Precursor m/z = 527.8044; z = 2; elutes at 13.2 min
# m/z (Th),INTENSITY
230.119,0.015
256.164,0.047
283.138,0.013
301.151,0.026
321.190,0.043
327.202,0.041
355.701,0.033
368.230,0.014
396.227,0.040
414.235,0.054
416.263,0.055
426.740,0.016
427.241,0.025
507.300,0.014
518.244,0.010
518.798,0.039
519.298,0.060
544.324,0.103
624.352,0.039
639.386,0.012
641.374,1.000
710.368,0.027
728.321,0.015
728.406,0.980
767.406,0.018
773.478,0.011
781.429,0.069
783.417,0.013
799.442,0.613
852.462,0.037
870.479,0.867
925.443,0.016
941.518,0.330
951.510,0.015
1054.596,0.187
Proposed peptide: LAAASPQGALR (99%)
Modified residues: none
Elemental formula: C45H79N15O14
Mass error: +1.1 ppm
Cleavages seen: 8 of 10
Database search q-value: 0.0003
Precursor neutral mass: 1053.594 Da
Peak identities: 641.37 is y6, 728.41 is y7, 870.48 is y9, 799.44 is y8, 941.52 is y10, 1054.60 is p, 544.32 is y5, 781.43 is y8-H2O, 416.26 is y4, 414.24 is b5, 256.16 is b3, 321.19 is y6++, 327.20 is b4, 396.23 is b5-H2O, 624.35 is y6-NH3, 518.80 is p-H2O++, 852.46 is y9-H2O, 355.70 is y7-H2O++, 301.15 is internal AAAS, 767.41 is b9, 426.74 is y9-H2O++, 283.14 is internal PQG

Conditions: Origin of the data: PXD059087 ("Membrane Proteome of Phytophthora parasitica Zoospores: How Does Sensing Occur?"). The sample was obtained from Phytophthora nicotianae. Experimental condition: material: zoospore cell body membrane fraction; time: zoospore stage; medium: V8 liquid medium, then 2% water agar for 7 days, zoospores released in water; extract: membrane-enriched (Mem-PER), SDS-PAGE gel band in-gel tryptic digest. The protein sample was treated with trypsin for digestion. The spectra were recorded on timsTOF Pro.